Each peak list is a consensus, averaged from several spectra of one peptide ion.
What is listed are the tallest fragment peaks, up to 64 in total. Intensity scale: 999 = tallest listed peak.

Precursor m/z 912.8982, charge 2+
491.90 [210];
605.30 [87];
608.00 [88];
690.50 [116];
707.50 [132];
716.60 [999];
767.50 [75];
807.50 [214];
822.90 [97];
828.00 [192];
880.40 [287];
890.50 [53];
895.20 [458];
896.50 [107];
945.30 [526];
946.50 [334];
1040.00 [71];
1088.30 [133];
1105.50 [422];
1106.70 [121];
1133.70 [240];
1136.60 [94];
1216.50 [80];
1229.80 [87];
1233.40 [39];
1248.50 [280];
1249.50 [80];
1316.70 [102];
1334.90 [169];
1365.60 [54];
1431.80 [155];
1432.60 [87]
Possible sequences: {"YTEPTQC(cam)PNELC(cam)ANK": "99%"}
PTMs: carbamidomethylation on C7 and carbamidomethylation on C12; Chemical formula: C75H117N21O28S2; Calculated monoisotopic mass: 1823.7818 Da; Intensity explained: 48%; Backbone bonds with an ion: 5 of 14; Protein: DNA replication licensing factor mcm6 (mcm6, P49731); Location: 249-263; Protein's organism: Schizosaccharomyces pombe; Order not shown by the fragments: Y1-E3, P4-T5, P8-E10, L11-K15
Fragment annotation: 605.30 y5, 945.30 y8, 1105.50 y9, 1233.40 y10, 1431.80 y12, 716.60 y12(2+), 880.40 b7, 1216.50 y10-NH3, 707.50 y12-H2O(2+), 1316.70 b11-NH3 or y11-H2O, 1106.70 y9 iso1

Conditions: Material from Schizosaccharomyces pombe was analysed. Which fragmentation method? CID. Fragment tolerance: 0.5 m/z.